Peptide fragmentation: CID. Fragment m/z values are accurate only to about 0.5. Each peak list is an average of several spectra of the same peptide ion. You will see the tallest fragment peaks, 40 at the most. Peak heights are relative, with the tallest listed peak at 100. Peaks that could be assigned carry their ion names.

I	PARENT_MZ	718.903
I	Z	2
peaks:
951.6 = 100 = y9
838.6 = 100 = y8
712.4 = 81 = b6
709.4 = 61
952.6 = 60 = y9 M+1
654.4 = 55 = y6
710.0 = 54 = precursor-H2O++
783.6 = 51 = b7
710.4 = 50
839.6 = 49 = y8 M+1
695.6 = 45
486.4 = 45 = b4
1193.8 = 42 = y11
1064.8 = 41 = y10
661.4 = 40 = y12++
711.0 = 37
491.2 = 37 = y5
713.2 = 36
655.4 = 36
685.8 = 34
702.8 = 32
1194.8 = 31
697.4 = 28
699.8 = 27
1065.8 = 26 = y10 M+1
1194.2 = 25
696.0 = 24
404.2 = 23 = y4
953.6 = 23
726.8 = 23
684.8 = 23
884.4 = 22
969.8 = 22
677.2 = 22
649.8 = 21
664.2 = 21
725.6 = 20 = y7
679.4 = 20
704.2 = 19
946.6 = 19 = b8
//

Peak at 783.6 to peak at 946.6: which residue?
The gap is 163.0, which matches tyrosine (Y), residue mass 163.1.

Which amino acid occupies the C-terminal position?
Lysine, written K.

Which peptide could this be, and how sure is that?
DKEILLAYSSVAK
P(correct): 99%
Other contenders: n/a